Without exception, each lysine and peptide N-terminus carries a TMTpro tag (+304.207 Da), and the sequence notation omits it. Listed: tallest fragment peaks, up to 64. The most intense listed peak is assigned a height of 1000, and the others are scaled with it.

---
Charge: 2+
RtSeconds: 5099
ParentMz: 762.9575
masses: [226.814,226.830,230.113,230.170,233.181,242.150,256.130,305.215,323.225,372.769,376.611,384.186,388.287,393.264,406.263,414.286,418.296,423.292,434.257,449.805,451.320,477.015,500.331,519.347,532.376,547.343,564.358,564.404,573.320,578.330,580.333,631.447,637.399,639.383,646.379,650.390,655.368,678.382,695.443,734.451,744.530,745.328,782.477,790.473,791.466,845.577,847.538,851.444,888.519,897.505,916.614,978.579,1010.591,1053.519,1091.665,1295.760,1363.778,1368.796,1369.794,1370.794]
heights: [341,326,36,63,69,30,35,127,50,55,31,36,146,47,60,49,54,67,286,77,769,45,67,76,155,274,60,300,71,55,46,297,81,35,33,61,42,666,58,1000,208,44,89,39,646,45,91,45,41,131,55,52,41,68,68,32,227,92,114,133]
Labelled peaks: 451.320: y1 +K, 637.399: y2 +W, 734.451: y3 +P, 847.538: y4 +L, 978.579: y5 +M, 1091.665: y6 +I, 434.257: b1 +E, 547.343: b2 +I, 678.382: b3 +M, 791.466: b4 +L, 888.519: b5 +P, 406.263: a1, 519.347: a2, 650.390: a3, 305.215: whole tag
Best match: EIMLPWK
Est. probability: 0.99
Lower-ranked matches: none
Theoretical neutral mass: 1523.9031 Da; Backbone bonds with an ion: 6 of 6; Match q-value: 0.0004; Protein's organism: Bdellovibrio bacteriovorus

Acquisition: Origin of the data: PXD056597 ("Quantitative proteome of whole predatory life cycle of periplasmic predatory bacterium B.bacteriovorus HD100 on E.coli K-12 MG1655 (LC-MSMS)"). Sampled organism(s): Bdellovibrio bacteriovorus HD100. Proteolytic enzyme: trypsin. The mass spectrometer was Orbitrap Fusion Lumos.